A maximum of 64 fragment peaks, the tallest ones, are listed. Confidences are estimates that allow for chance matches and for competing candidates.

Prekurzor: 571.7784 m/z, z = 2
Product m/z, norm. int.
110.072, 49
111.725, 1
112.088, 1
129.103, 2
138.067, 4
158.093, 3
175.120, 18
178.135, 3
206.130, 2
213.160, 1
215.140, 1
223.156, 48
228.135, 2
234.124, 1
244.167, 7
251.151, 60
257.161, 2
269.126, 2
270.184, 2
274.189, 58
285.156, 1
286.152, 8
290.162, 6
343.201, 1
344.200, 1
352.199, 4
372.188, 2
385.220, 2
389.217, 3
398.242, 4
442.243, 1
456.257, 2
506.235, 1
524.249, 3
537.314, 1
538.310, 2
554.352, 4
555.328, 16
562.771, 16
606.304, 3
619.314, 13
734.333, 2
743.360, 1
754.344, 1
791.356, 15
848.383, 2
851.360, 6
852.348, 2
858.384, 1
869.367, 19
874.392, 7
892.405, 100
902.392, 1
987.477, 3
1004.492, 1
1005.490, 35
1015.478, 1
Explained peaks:
  175.120 y1 +R
  274.189 y2 +V
  389.217 y3 +D
  619.314 y5 +TE
  734.333 y6 +D
  791.356 y7 +G
  892.405 y8 +T
  1005.490 y9 +L
  251.151 b2 +HL
  352.199 b3 +T
  524.249 b5 +GD
  754.344 b7 +TE
  869.367 b8 +D
  158.093 y1-17
  257.161 y2-17
  372.188 y3-17
  874.392 y8-18
  987.477 y9-18
  506.235 b5-18
  851.360 b8-18
  223.156 a2
  562.771 precursor-18^2
  215.140 int LT
  110.072 immonium H
  112.088 immonium R-17
ID: HLTGDTEDVR, probability 99%
Formula: C46H75N15O19 | Theoretical neutral mass: 1141.5364 Da | Share of listed intensity explained: 84% | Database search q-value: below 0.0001 | Taxon: Nitratidesulfovibrio vulgaris | Residues the ladder does not order: T6-E7

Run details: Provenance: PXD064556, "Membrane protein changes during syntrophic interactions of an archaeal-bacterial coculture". The study covers Nitratidesulfovibrio vulgaris str. Hildenborough and Methanococcus maripaludis S2. The sample: material: whole cells; medium: CCMA medium, anaerobic, 37 °C; time: stationary phase. Protein digestion was performed with trypsin. Acquired on Orbitrap Exploris 480 with HCD.